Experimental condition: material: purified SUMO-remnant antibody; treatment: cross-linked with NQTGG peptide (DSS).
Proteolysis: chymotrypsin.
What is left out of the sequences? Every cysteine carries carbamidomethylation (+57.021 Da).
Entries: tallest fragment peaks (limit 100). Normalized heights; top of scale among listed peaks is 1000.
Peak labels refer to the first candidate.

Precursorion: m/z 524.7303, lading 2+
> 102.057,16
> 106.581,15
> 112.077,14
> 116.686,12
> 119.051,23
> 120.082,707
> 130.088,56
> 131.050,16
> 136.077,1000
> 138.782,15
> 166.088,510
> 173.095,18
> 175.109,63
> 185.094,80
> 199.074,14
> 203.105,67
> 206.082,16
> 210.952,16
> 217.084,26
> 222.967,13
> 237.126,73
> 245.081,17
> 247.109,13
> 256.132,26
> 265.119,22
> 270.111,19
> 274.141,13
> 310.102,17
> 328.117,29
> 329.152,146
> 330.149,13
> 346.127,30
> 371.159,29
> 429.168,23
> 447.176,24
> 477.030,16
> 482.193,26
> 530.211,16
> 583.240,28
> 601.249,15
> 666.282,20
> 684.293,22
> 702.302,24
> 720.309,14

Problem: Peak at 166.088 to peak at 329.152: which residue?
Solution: For a gap of 163.064, the match is tyrosine (Y), with residue mass 163.063.

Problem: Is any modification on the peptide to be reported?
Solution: No, none.

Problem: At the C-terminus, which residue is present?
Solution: Phenylalanine, symbol F.

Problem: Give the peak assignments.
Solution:
- 166.088: y1
- 329.152: y2
- 203.105: b2
- 447.176: b4
- 720.309: b7
- 185.094: b2-H2O
- 429.168: b4-H2O
- 530.211: b5-H2O
- 601.249: b6-H2O
- 702.302: b7-H2O
- 175.109: a2
- 173.095: int. TA
- 199.074: int. DT-H2O
- 217.084: int. DT
- 237.126: int. TY-CO
- 245.081: int. ED
- 247.109: int. TY-H2O
- 256.132: int. TAT-H2O
- 265.119: int. TY
- 274.141: int. TAT
- 328.117: int. TED-H2O
- 346.127: int. TED
- 102.057: immonium E
- 120.082: immonium F
- 136.077: immonium Y

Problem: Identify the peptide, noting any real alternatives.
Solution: TTEDTATYF (confidence 99%)

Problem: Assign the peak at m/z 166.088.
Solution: The identity of the m/z 166.088 peak is y1: the last residue (F), charge 1+.

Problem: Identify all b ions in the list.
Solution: b2, b4 and b7.

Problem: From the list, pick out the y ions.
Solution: y1 and y2.

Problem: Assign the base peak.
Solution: Assignment for m/z 136.077: immonium Y, i.e. the immonium ion of tyrosine.